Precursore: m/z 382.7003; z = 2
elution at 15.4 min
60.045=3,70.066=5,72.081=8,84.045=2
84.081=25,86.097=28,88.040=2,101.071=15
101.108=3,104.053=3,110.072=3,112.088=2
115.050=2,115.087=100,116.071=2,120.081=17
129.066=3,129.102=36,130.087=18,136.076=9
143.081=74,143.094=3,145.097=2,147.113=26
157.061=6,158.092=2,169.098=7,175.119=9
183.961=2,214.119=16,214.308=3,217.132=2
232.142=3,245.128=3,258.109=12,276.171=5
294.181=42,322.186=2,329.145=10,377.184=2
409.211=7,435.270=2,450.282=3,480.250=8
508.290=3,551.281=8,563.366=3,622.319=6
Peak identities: 84.081 = imm(K-NH3), 88.040 = imm(D), 101.108 = imm(K), 115.087 = a2, 120.081 = imm(F), 129.102 = y1-H2O, 130.087 = y1-NH3, 143.081 = b2, 147.113 = y1, 214.119 = b3, 258.109 = int AAD, 276.171 = y2-H2O, 294.181 = y2, 329.145 = int AAAD, 409.211 = y3, 480.250 = y4, 551.281 = y5, 622.319 = y6
Rank 1: AAAAADFK
Reliability: 99%
Matched intensity: 74% | Backbone bonds with an ion: 6 of 7 | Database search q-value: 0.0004 | Observed mass: 763.386 Da | Order not shown by the fragments: none

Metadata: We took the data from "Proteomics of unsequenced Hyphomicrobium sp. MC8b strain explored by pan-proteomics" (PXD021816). Sample: Hyphomicrobium sp. MC8b. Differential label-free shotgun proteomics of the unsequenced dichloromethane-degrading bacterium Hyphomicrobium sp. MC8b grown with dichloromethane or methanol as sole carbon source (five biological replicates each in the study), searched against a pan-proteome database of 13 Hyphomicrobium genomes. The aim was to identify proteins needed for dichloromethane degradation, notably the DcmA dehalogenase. Sample conditions: strain: MC8b; material: cells; medium: mineral minimal medium; time: exponential phase; genome: PRJEB40967. Enzymatic digestion was performed using trypsin. Analysis was carried out on Q Exactive HF.